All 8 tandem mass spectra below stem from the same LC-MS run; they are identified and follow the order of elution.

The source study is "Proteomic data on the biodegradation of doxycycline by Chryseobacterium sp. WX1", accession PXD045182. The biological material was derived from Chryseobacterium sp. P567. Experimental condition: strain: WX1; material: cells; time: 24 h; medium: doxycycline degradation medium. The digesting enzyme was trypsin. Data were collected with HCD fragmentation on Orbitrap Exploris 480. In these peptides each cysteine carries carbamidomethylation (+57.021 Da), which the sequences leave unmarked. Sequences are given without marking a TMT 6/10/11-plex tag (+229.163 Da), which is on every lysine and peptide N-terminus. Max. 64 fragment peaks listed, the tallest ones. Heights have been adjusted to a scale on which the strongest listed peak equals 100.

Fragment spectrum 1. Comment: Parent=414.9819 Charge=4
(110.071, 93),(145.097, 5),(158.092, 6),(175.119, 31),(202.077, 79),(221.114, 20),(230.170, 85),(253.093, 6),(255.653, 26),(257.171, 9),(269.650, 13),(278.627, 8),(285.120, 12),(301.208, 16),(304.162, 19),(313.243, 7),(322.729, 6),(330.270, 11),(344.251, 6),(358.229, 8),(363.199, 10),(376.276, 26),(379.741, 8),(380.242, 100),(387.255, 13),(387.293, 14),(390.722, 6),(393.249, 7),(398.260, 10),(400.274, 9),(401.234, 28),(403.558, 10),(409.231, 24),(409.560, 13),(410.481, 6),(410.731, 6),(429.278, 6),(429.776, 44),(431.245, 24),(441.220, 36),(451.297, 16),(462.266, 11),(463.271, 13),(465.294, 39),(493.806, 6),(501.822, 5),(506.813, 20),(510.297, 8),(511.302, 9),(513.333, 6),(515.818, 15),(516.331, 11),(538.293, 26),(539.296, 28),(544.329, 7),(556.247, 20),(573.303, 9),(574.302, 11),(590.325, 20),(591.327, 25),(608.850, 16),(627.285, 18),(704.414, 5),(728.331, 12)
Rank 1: GKDVATADHER
Conf.: 99%
Competing matches: -
Mass error: -0.7 ppm
Cleavages seen: 9 of 10
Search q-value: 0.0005
Labelled peaks:
- y1+, 175.12
- y2+, 304.16
- y3+, 441.22
- y3++, 221.11
- y4+, 556.25
- y4++, 278.63
- y5+, 627.29
- y6+, 728.33
- b2++, 322.73
- b3++, 380.24
- b4++, 429.78
- b5++, 465.29
- b6++, 515.82
- b8++, 608.85
- y1-NH3+, 158.09
- b6-H2O++, 506.81
- precursor-H2O++++, 410.48
- DH internal, 253.09
- imm(H), 110.07
- cleaved tag, 230.17
- precursor-H2O++++ isotope, 410.73
Likely co-fragmented peptide: GNHLQVSTR (3+), giving y3+ 363.20, b2+ 401.23, y4+ 462.27, b3+ 538.29, y5+ 590.33

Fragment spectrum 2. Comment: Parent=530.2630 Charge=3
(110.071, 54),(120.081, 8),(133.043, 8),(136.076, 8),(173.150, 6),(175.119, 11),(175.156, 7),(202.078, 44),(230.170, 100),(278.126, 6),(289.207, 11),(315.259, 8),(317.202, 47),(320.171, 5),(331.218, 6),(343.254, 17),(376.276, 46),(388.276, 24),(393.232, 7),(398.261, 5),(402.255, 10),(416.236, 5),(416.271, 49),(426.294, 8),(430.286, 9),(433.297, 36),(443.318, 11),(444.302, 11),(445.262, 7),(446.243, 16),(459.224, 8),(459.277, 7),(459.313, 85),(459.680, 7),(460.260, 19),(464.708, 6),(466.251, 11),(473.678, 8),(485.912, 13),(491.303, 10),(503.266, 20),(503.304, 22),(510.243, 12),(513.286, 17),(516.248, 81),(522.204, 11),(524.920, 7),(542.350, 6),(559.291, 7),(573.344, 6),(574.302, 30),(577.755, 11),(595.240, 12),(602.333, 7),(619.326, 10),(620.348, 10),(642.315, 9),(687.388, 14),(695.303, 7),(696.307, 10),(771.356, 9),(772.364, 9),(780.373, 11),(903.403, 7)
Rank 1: NTEIMEGCHLR
Conf.: 90%
Competing matches: -
Mass error: -1.8 ppm
Cleavages seen: 6 of 10
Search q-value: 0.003
Labelled peaks:
- y1+, 175.12
- y5+, 642.32
- y6+, 771.36
- b2+, 445.26
- b3+, 574.30
- b4+, 687.39
- imm(H), 110.07
- imm(C(cam)), 133.04
- cleaved tag, 230.17

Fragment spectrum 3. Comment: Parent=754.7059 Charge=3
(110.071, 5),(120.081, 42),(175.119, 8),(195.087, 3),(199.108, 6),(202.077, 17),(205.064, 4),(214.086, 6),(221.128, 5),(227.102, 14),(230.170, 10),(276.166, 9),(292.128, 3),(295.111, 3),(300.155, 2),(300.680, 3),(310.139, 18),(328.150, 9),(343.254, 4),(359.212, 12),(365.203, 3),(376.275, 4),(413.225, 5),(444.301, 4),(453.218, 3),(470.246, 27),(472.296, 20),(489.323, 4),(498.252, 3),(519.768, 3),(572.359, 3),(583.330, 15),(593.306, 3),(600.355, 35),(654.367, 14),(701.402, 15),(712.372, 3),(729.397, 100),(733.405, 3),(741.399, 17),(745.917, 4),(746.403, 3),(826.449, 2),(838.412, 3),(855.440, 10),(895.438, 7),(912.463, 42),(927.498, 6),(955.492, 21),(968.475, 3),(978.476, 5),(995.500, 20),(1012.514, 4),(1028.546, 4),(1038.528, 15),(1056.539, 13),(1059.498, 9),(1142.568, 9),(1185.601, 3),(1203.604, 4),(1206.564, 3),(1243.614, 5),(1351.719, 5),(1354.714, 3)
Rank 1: EIQEPETFM(+15.99)GNSAIGHTR
Conf.: 99%
Competing matches: -
Mass error: +0.4 ppm
Cleavages seen: 17 of 17
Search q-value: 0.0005
Labelled peaks:
- y1+, 175.12
- y2+, 276.17
- y3+, 413.23
- y4+, 470.25
- y5+, 583.33
- y6+, 654.37
- y7+, 741.40
- y8+, 855.44
- y9+, 912.46
- y10+, 1059.50
- y11+, 1206.56
- b1+, 359.21
- b2+, 472.30
- b3+, 600.36
- b4+, 729.40
- b5+, 826.45
- b6+, 955.49
- b7+, 1056.54
- b8+, 1203.60
- y4-NH3+, 453.22
- y8-NH3+, 838.41
- y9-NH3+, 895.44
- y10-CH4SO+, 995.50
- y11-CH4SO+, 1142.57
- y12-CH4SO+, 1243.61
- b4-NH3+, 712.37
- b7-H2O+, 1038.53
- b8-H2O+, 1185.60
- a2+, 444.30
- a3+, 572.36
- a4+, 701.40
- a6+, 927.50
- a7+, 1028.55
- GH internal, 195.09
- EP-CO internal, 199.11
- M(+15.99)G internal, 205.06
- EP internal, 227.10
- FM(+15.99) internal, 295.11
- PET-H2O internal, 310.14
- PET internal, 328.15
- imm(H), 110.07
- imm(F), 120.08
- cleaved tag, 230.17

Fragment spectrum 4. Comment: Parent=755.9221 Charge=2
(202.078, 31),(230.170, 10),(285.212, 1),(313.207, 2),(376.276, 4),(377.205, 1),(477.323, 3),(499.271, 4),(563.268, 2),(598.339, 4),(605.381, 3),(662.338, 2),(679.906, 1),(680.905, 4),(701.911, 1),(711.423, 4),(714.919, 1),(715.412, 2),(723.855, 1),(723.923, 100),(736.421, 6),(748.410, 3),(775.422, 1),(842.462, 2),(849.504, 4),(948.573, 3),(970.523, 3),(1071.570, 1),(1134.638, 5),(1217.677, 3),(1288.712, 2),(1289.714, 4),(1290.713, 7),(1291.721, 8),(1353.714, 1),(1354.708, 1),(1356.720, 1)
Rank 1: M(+15.99)GEVIMQTK
Conf.: 90%
Competing matches: -
Mass error: -0.3 ppm
Cleavages seen: 7 of 8
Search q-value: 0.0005
Labelled peaks:
- y1+, 376.28
- y2+, 477.32
- y3+, 605.38
- y4+, 736.42
- y5+, 849.50
- y6+, 948.57
- y8+, 1134.64
- b1+, 377.21
- b3+, 563.27
- b4+, 662.34
- b5+, 775.42
- b3-CH4SO+, 499.27
- b4-CH4SO+, 598.34
- b5-CH4SO+, 711.42
- b6-CH4SO+, 842.46
- b7-CH4SO+, 970.52
- b8-CH4SO+, 1071.57
- precursor-CH4SO++, 723.92
- cleaved tag, 230.17

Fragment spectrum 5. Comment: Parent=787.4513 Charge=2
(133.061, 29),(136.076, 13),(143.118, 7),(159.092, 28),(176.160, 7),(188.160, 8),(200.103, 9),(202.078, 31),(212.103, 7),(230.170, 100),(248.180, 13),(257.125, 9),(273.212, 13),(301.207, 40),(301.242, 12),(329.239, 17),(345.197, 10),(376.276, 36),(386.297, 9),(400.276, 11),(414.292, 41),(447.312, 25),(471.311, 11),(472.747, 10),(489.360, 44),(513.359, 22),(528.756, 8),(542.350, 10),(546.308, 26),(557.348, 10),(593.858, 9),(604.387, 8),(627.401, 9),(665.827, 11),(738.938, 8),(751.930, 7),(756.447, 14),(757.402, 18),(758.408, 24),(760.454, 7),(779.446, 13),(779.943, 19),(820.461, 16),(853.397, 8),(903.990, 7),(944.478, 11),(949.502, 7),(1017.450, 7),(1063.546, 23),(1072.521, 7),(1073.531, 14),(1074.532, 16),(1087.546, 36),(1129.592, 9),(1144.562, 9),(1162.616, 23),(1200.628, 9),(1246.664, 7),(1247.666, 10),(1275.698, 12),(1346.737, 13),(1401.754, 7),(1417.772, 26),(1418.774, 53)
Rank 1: VAAAAQAEADAK
Conf.: 90%
Competing matches: -
Mass error: +0.2 ppm
Cleavages seen: 6 of 11
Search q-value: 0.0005
Labelled peaks:
- y1+, 376.28
- y2+, 447.31
- b1+, 329.24
- b2+, 400.28
- b3+, 471.31
- b4+, 542.35
- y7-NH3++, 472.75
- a1+, 301.24
- cleaved tag, 230.17

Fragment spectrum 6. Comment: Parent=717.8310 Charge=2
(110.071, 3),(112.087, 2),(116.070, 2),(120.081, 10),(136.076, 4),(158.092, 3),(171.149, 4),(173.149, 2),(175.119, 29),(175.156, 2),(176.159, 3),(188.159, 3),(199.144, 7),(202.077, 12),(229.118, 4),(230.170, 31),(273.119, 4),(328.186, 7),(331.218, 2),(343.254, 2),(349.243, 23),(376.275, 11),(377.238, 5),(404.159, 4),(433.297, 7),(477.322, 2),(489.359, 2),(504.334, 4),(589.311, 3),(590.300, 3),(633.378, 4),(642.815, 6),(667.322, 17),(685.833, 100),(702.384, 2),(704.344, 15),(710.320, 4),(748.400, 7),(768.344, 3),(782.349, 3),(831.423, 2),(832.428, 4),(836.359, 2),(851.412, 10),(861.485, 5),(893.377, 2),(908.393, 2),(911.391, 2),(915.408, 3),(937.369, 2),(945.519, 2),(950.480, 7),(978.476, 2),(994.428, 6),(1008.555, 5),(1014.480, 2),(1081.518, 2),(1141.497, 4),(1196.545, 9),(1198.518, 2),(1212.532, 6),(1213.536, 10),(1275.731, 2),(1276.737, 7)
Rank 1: FM(+15.99)EDFVMDR
Conf.: 99%
Competing matches: -
Mass error: -3.3 ppm
Cleavages seen: 7 of 8
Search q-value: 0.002
Labelled peaks:
- y1+, 175.12
- y5+, 667.32
- y6+, 782.35
- y7+, 911.39
- b1+, 377.24
- b4+, 768.34
- b5+, 915.41
- b6+, 1014.48
- y1-NH3+, 158.09
- y2-NH3+, 273.12
- y3-NH3+, 404.16
- y7-H2O+, 893.38
- y8-CH4SO+, 994.43
- b4-CH4SO+, 704.34
- b5-CH4SO+, 851.41
- b6-CH4SO+, 950.48
- b7-CH4SO+, 1081.52
- b8-CH4SO+, 1196.55
- a1+, 349.24
- precursor-CH4SO++, 685.83
- imm(R-NH3), 112.09
- imm(F), 120.08
- cleaved tag, 230.17

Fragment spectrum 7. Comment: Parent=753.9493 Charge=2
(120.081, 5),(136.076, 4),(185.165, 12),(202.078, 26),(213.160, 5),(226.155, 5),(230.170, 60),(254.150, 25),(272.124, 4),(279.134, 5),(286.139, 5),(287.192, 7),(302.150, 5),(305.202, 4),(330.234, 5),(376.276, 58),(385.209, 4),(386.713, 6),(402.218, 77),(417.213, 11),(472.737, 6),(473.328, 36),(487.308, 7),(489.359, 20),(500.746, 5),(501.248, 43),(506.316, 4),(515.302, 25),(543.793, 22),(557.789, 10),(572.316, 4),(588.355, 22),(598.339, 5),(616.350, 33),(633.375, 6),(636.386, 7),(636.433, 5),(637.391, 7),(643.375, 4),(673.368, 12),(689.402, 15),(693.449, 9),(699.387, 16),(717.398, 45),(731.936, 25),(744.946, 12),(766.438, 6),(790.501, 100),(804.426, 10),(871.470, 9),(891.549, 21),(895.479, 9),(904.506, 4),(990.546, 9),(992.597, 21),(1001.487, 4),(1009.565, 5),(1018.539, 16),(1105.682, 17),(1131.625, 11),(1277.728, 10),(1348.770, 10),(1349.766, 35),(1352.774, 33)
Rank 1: GDITTPGFLK
Conf.: 99%
Competing matches: -
Mass error: -1.2 ppm
Cleavages seen: 9 of 9
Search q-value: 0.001
Labelled peaks:
- y1+, 376.28
- y2+, 489.36
- y3+, 636.43
- y4+, 693.45
- y5+, 790.50
- y6+, 891.55
- y7+, 992.60
- y8+, 1105.68
- b1+, 287.19
- b2+, 402.22
- b3+, 515.30
- b4+, 616.35
- b5+, 717.40
- b7+, 871.47
- b8+, 1018.54
- b9+, 1131.63
- b4-H2O+, 598.34
- b5-H2O+, 699.39
- a3+, 487.31
- a4+, 588.36
- a5+, 689.40
- a8+, 990.55
- precursor-H2O++, 744.95
- PGF internal, 302.15
- imm(F), 120.08
- cleaved tag, 230.17

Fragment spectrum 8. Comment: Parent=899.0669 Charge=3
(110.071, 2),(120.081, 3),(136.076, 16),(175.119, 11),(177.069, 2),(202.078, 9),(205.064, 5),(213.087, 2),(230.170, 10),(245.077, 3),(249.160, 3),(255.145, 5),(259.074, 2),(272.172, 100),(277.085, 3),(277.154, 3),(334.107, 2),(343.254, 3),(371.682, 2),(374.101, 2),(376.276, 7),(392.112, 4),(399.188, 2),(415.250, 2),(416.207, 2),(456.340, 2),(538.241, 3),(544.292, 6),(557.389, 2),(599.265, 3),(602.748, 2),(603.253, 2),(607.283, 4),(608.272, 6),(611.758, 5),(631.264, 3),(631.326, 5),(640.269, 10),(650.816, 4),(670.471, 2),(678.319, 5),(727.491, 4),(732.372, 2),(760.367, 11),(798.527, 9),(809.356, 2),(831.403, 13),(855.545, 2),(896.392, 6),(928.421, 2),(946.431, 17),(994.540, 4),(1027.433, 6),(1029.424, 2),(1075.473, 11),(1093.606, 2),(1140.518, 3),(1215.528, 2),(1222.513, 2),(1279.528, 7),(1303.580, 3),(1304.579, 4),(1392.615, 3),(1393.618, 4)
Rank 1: GQESEADEM(+15.99)GLYLMSMAGYDPR
Conf.: 99%
Competing matches: -
Mass error: -1.0 ppm
Cleavages seen: 18 of 21
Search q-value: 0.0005
Labelled peaks:
- y1+, 175.12
- y2+, 272.17
- y5+, 607.28
- y6+, 678.32
- y7+, 809.36
- y8+, 896.39
- y9+, 1027.43
- y10+, 1140.52
- y11+, 1303.58
- b2+, 415.25
- b3+, 544.29
- b4+, 631.33
- b5+, 760.37
- b6+, 831.40
- b7+, 946.43
- b8+, 1075.47
- b9+, 1222.51
- b10+, 1279.53
- b11+, 1392.62
- y2-NH3+, 255.15
- b7-H2O+, 928.42
- b10-CH4SO+, 1215.53
- a5+, 732.37
- M(+15.99)G-CO internal, 177.07
- M(+15.99)G internal, 205.06
- DP internal, 213.09
- DE internal, 245.08
- LY-CO internal, 249.16
- EM(+15.99)-H2O internal, 259.07
- EM(+15.99) internal, 277.09
- LY internal, 277.15
- EM(+15.99)G internal, 334.11
- DEM(+15.99)-H2O internal, 374.10
- DEM(+15.99) internal, 392.11
- imm(Y), 136.08
- cleaved tag, 230.17
- y11+ isotope, 1304.58
- b11+ isotope, 1393.62